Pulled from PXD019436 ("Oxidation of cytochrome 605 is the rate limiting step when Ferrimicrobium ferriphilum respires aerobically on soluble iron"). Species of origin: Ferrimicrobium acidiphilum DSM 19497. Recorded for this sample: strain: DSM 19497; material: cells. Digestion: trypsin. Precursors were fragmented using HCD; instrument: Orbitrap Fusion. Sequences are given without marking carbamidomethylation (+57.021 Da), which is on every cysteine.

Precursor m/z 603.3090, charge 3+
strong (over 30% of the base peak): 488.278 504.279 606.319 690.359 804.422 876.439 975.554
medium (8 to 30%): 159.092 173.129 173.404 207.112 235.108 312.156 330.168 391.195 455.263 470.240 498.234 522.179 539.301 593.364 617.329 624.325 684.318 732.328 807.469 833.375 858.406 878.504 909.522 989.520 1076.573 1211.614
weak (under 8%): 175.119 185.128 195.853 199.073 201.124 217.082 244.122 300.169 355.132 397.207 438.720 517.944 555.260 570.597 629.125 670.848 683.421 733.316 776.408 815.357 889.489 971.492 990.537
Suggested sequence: FSN(deam)GDPLTPADVVFSLK
ID confidence: 0.85
Lower-ranked matches: something unlisted, probability 0.15
Mods: deamidation on N3; Calculated mass: 1806.9040 Da; Mass error: +0.7 ppm; Intensity explained: 22%; Backbone bonds with an ion: 7 of 16; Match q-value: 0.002; From protein: Heme-binding protein A (hbpA, A0A0D8FTQ9); Residues: 115-131; Neutral mass: 1806.905 Da; Stretches of unproven order: F1-S2, N3-D5, P6-L7, D11-V12, V13-K17
Fragment annotation: y9 (975.554), y9 2+ (488.278), b7 (732.328), b5 (522.179), y7 (807.469), b8 (833.375), a2 (207.112), y5 (593.364), y8 (878.504), b2 (235.108), b8-H2O (815.357)